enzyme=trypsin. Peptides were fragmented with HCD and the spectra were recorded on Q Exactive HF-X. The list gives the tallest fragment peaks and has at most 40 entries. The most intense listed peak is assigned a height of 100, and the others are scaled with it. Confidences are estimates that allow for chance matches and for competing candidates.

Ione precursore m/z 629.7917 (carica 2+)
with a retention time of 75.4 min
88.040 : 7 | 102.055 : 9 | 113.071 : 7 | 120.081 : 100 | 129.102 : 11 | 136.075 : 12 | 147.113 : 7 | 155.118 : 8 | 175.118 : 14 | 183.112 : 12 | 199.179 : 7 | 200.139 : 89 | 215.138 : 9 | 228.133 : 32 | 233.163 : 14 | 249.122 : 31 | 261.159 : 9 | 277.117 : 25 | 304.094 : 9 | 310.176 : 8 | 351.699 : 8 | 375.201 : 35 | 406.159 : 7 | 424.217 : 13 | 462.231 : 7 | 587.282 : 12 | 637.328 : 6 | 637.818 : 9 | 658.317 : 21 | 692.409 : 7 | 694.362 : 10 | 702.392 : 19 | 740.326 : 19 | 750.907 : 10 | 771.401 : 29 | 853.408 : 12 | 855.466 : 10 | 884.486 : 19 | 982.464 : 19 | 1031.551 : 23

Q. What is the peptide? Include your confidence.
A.
  FEELCSDLFR, firm, 99%

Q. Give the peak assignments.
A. 88.040 = Imm-D; 102.055 = Imm-E; 120.081 = Imm-F; 175.118 = y1; 249.122 = a2; 277.117 = b2; 406.159 = b3; 637.328 = y5; 982.464 = y8
Looks chimeric with: NLFILAYNYK (2+), giving 147.113 = y1; 228.133 = b2; 310.176 = y2; 375.201 = b3; 424.217 = y3; 587.282 = y4; 658.317 = y5; 771.401 = y6; 884.486 = y7; 1031.551 = y8